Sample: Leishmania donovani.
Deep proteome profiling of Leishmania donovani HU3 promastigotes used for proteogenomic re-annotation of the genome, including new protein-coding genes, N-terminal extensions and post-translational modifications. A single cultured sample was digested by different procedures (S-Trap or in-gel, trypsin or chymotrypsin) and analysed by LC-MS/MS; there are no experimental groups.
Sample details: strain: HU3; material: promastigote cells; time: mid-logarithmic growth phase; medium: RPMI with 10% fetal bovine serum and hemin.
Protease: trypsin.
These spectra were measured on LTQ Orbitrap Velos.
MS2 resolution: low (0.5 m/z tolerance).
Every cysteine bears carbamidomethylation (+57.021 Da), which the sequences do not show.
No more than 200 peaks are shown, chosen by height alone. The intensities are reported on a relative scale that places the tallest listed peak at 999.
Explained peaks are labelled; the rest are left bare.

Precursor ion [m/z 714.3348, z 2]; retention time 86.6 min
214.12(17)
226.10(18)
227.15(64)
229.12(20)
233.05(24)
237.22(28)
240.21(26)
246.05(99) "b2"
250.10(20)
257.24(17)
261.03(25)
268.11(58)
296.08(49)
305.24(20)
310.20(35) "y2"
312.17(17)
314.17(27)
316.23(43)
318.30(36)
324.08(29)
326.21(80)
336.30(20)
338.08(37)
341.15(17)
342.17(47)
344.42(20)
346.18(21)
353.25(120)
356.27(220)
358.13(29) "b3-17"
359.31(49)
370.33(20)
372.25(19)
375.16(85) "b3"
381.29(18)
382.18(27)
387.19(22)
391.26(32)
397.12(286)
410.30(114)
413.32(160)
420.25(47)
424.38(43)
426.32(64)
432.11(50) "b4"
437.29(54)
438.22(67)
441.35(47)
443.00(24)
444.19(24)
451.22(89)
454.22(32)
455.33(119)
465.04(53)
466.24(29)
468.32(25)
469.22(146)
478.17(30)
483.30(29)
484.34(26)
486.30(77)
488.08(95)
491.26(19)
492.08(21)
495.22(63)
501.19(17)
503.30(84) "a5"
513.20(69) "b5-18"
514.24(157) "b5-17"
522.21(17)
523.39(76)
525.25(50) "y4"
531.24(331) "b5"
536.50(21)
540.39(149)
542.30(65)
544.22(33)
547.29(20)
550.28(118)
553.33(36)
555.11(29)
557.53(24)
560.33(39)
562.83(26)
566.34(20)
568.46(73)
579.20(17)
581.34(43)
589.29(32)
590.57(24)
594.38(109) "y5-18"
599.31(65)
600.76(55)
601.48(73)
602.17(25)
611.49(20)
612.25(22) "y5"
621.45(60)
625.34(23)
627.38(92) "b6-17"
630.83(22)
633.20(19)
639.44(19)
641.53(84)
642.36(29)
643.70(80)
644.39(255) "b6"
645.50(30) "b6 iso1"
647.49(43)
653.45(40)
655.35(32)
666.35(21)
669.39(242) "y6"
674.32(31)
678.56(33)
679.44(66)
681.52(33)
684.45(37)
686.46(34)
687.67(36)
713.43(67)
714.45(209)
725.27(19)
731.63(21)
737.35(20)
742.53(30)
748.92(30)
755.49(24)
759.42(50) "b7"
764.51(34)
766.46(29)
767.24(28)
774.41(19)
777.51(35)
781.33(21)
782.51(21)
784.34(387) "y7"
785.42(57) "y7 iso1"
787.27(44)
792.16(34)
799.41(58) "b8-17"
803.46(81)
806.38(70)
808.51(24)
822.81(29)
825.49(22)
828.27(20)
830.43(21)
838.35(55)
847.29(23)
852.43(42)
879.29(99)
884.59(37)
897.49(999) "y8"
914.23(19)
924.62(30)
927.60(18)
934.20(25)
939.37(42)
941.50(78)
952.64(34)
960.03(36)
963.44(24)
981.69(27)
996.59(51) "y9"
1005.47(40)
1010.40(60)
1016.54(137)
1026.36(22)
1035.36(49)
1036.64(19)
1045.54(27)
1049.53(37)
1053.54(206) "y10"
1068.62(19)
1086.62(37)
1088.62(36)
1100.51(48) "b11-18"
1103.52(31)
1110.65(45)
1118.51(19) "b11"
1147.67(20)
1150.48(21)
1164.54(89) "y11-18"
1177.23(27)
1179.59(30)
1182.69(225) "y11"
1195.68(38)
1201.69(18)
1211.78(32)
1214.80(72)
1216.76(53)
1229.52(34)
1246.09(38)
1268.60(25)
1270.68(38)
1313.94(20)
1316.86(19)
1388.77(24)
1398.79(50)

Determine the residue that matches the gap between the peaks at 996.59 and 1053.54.
Gap 56.95: glycine (G), residue mass 57.02.

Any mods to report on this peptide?
No modification to report.

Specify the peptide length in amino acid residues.
Peptide length = 13 residues.

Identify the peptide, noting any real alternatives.
NMEGVIDGSNTYK
ID confidence: very high

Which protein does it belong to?
Histidine phosphatase (Branch 2) family protein (CGC20_28605, A0A504X525), residues 288 to 300.

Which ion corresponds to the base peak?
At m/z 897.49: y8, corresponding to the last 8 residues (IDGSNTYK), charge 1+.

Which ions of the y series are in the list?
y2, y4, y5, y6, y7, y8, y9, y10 and y11.

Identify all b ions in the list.
b2, b3, b4, b5, b6, b7 and b11.